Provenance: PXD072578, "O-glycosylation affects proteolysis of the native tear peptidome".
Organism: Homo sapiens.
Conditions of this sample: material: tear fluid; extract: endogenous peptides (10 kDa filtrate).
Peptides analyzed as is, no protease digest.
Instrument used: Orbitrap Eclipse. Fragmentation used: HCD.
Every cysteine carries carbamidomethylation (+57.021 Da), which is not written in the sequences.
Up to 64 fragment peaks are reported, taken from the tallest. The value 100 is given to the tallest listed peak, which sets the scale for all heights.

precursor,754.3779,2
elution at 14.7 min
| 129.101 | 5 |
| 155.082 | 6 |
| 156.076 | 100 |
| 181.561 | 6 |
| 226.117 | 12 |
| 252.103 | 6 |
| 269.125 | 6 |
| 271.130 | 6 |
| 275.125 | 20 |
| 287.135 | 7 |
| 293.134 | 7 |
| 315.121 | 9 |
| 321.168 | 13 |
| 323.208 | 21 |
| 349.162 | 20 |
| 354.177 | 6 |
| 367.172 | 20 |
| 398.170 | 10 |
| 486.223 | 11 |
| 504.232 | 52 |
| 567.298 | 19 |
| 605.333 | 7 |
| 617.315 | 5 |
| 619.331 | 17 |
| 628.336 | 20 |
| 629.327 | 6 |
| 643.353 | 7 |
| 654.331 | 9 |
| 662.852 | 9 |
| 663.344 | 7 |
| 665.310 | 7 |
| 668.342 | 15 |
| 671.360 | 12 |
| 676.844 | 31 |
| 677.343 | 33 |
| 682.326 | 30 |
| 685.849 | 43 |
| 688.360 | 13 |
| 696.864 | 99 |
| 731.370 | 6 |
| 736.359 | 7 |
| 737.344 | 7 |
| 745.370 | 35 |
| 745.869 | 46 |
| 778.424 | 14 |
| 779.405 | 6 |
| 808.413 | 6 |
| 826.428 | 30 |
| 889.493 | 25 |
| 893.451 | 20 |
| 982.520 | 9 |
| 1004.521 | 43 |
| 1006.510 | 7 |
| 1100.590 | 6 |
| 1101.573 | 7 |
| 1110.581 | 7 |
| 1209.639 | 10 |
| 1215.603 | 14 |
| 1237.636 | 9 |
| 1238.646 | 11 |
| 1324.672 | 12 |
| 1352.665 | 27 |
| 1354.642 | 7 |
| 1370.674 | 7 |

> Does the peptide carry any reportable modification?
None to report.

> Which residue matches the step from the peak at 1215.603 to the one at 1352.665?
That is a gap of 137.062, so it matches histidine (H) (residue mass 137.059).

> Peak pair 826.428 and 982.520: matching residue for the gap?
The separation is 156.092, consistent with arginine (R) at residue mass 156.101.

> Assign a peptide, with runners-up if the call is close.
DGPQQRPPKPGGHH - secure

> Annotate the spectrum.
155.082 = internal GP | 156.076 = y1 | 226.117 = internal PQ | 252.103 = b3-H2O | 275.125 = y2-H2O | 293.134 = y2 | 323.208 = internal PPK | 349.162 = internal PGGH | 354.177 = internal PQQ | 398.170 = b4 | 504.232 = y5 | 654.331 = a6 | 665.310 = b6-NH3 | 668.342 = y12^2 | 676.844 = b13^2 | 677.343 = b13^2 M+1 | 682.326 = b6 | 688.360 = y13-NH3^2 | 696.864 = y13^2 | 745.370 = p-H2O^2 | 745.869 = p-NH3^2 | 826.428 = y8 | 982.520 = y9 | 1004.521 = b9 | 1101.573 = b10 | 1110.581 = y10 | 1215.603 = b12 | 1238.646 = y11 | 1324.672 = a13 | 1352.665 = b13

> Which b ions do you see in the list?
b4, b6, b9, b10, b12 and b13.

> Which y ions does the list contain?
y1, y2, y5, y8, y9, y10, y11, y12 and y13.

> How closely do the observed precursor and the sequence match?
Against the calculated m/z of 754.3793, the error is -1.8 ppm.

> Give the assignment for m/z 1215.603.
m/z 1215.603 represents b12, namely the first 12 residues (DGPQQRPPKPGG), charge 1+.